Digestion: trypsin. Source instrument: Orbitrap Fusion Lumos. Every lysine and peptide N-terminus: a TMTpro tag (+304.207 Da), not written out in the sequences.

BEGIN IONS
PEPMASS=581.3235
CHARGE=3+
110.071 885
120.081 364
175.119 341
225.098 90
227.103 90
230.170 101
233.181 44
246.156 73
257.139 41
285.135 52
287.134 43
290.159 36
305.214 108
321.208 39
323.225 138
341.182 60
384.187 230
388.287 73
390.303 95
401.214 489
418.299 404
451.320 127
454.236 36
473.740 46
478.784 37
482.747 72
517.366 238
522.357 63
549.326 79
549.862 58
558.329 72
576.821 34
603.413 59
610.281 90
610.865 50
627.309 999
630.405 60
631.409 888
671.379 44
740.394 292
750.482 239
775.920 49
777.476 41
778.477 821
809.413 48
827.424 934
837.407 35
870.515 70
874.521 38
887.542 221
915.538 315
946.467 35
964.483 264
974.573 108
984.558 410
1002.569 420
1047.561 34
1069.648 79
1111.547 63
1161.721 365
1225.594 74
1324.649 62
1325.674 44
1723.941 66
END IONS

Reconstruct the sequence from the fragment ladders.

Precursor at m/z 581.3235 and 3+, hence neutral mass 1740.949 Da.

We read the y series from the C-terminus, starting from water plus a proton (19.018):
y1 175.119: +156.101 = R
y3 401.214: +226.095 = possibly E + P (order not shown)
y5 627.309: +226.095 = possibly E + P (order not shown)
y6 740.394: +113.085 = L/I
y7 827.424: +87.030 = S
y8 964.483: +137.059 = H
y9 1111.547: +147.064 = F
y10 1225.594: +114.047 = N
From: last y ion; to: whole peptide (MH+); difference: 516.36 = possibly L/I + V, after taking off the terminal +304.21 (order not shown)

From a start of one proton (1.007), the b ions read from the N-terminal end:
b1 418.299: +417.292 = L/I with the terminal +304.21
b2 517.366: +99.067 = V
b3 631.409: +114.043 = N
b4 778.477: +147.068 = F
b5 915.538: +137.061 = H
b6 1002.569: +87.031 = S

What the steps support is LVNFHSL[gap 226.095][gap 226.095]R; they leave the rest open. L = Leu or Ile.

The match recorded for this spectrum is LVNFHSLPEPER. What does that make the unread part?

226.095: PE, 226.095 by calculation
226.095: PE, 226.095 by calculation
Calculated mass 1740.948 Da; observed 1740.949 Da.

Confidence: 0.99
Interpreted peaks:
- 627.309: y(5)
- 827.424: y(7)
- 631.409: b(3)
- 110.071: imm. H
- 778.477: b(4)
- 401.214: y(3)
- 1002.569: b(6)
- 984.558: b(6)-H2O
- 418.299: b(1)
- 120.081: imm. F
- 175.119: y(1)
- 915.538: b(5)
- 740.394: y(6)
- 964.483: y(8)
- 750.482: a(4)
- 517.366: b(2)
- 384.187: y(3)-NH3
- 887.542: a(5)
- 305.214: tag ion
- 974.573: a(6)
- 390.303: a(1)
- 225.098: internal HS
- 610.281: y(5)-NH3
- 227.103: internal PE
- 549.326: b(7)-H2O²⁺
- 1225.594: y(10)
- 482.747: y(8)²⁺
- 558.329: b(7)²⁺
- 1111.547: y(9)
- 603.413: a(3)
- 285.135: internal FH
- 809.413: y(7)-H2O
- 473.740: y(8)-H2O²⁺
- 671.379: b(9)²⁺
- 287.134: y(2)-NH3
- 257.139: internal FH-CO
- 946.467: y(8)-H2O